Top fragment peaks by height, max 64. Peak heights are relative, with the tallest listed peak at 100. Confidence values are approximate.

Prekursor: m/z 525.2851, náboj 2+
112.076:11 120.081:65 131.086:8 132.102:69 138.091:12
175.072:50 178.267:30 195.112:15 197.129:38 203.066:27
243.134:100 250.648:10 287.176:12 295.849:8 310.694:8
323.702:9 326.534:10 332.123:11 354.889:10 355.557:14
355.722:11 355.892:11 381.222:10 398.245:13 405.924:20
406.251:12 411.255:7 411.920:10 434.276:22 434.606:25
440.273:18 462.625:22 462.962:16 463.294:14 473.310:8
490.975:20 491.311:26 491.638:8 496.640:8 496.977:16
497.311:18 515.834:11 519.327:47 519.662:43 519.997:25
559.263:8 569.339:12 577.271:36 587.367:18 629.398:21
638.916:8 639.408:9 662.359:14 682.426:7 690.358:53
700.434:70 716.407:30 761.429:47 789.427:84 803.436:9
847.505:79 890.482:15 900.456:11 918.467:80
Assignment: DSFARLVEL - 99%
Mods: none | Calculated monoisotopic mass: 1048.5553 Da | Mass error: +0.3 ppm | Share of listed intensity explained: 53% | Protein: Bcl-2-like protein 12 (BCL2L12, Q9HB09) | Protein's organism: Homo sapiens | Stretches of unproven order: D1-S2
Marked peaks: [(120.081, "imm F"), (132.102, "y1"), (175.072, "a2"), (203.066, "b2"), (243.134, "y2-H2O"), (332.123, "b3-H2O"), (559.263, "b5-H2O"), (577.271, "b5"), (629.398, "y5"), (662.359, "a6"), (682.426, "y6-H2O"), (690.358, "b6"), (700.434, "y6"), (761.429, "a7"), (789.427, "b7"), (847.505, "y7"), (900.456, "b8-H2O"), (918.467, "b8")]

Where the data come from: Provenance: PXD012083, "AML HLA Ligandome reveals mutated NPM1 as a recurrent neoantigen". Organism of origin: Homo sapiens. Recorded for this sample: clinical group: acute myeloid leukemia; extract: HLA-bound peptides (immunoprecipitation). The workflow contained no protease digestion step. Fragmentation technique: HCD.